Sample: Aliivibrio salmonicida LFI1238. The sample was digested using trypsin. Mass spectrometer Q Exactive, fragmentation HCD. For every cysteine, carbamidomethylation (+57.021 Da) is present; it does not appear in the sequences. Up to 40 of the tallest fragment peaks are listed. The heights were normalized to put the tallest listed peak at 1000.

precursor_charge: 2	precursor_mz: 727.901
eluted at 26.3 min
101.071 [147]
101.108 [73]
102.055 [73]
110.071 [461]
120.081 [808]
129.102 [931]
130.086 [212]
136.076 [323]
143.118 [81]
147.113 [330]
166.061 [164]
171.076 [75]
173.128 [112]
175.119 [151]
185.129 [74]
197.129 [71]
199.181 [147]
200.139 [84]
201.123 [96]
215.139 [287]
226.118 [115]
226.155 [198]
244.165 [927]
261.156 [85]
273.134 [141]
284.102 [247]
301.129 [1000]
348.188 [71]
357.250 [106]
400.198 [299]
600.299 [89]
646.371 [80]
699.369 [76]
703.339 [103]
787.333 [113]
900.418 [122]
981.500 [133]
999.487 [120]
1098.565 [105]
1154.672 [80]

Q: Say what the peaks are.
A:
mz,ion
147.11,y1 +K
244.17,y2 +P
357.25,y3 +I
1154.67,y11
646.37,y12(2+) +H
301.13,b2 +YH
400.20,b3 +V
787.33,b7
900.42,b8 +I
999.49,b9 +V
1098.57,b10 +V
129.10,y1-H2O
130.09,y1-NH3
226.16,y2-H2O
273.13,a2
101.07,imm Q
101.11,imm K
110.07,imm H
136.08,imm Y

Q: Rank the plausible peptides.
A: YHVSDQGIVVIPK, near certain, 99%

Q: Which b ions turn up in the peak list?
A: b2, b3, b7, b8, b9 and b10.

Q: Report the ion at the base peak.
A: You are looking at b2 at m/z 301.129, which corresponds to the first 2 residues (YH), charge 1+.

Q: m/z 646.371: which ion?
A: The ion at m/z 646.371 is y12(2+), corresponding to the last 12 residues (HVSDQGIVVIPK), charge 2+.

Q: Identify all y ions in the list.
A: y1, y2, y3, y11 and y12.